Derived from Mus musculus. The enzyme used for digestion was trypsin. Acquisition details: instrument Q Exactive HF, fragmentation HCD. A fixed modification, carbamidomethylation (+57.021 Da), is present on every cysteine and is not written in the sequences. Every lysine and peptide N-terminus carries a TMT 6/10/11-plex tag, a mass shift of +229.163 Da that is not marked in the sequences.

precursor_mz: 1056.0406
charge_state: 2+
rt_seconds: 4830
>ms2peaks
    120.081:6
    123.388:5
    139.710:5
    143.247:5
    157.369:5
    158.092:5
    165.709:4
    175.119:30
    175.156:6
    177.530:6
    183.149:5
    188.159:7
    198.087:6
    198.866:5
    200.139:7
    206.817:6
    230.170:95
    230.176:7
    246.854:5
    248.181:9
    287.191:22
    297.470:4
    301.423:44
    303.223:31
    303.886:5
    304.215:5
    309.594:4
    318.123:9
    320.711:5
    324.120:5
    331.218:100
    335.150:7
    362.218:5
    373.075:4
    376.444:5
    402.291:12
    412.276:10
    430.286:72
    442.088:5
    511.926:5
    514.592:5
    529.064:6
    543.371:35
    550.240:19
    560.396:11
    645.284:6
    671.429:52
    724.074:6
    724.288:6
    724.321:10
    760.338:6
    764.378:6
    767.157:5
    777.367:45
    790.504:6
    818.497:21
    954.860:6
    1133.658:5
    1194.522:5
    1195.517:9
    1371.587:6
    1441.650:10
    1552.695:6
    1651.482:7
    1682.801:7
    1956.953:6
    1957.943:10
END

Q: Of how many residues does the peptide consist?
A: The peptide has 16 residues.

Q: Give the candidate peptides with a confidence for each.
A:
#1 TVLQFVSQSDNIQSCR: 99%

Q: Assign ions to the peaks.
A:
120.081: F immonium
158.092: y1-NH3
175.119: y1
230.170: cleaved tag
303.223: a1
318.123: y2-NH3
331.218: b1
335.150: y2
402.291: a2
412.276: b2-H2O
430.286: b2
543.371: b3
550.240: y4
671.429: b4
760.338: y6-NH3
777.367: y6
790.504: a5
818.497: b5
1194.522: y10